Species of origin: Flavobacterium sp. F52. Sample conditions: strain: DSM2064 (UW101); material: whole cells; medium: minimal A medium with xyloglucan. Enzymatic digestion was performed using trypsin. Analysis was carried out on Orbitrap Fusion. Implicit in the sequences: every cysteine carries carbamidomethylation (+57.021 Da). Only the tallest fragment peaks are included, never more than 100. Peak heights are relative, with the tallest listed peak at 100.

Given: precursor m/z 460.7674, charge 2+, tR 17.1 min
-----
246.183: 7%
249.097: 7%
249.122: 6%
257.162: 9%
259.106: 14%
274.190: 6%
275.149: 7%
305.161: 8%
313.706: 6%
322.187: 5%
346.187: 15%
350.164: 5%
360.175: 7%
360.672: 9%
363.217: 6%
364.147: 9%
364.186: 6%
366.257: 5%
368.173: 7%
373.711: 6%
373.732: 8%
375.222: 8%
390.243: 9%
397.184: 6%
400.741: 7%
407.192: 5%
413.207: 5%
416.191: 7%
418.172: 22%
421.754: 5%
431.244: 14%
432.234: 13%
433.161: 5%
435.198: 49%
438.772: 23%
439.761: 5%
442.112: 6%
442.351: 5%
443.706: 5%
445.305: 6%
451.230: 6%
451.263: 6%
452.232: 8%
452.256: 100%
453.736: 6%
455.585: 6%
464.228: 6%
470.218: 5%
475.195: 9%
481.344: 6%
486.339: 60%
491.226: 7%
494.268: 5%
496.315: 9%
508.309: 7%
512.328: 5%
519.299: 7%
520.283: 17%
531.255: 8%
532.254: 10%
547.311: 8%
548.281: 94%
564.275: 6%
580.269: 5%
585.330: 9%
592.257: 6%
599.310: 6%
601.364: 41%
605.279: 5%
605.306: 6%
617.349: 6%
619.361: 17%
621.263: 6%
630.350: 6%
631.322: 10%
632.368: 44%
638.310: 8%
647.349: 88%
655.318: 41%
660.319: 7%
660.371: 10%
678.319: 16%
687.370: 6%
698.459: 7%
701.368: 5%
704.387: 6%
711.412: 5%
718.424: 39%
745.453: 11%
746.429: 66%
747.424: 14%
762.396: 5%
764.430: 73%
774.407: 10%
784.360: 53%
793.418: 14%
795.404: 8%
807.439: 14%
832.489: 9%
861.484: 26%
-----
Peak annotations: y2 +VR 274.190; y4 +IV 486.339; y5 +D 601.364; y6 +Y 764.430; b3 +RYD 435.198; b4 +I 548.281; b5 +V 647.349; b6^2+ +V 373.711; y2-17 257.162; b3-17 418.172; b4-17 531.255; precursor-17^2+ 452.256
Best candidate: RYDIVVR (0.99)
Modifications: none
Error: -4.0 ppm
Matched intensity: 38%
Bond coverage: 6 of 6
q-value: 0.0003
Neutral mass: 919.520 Da
Order taken from the database: none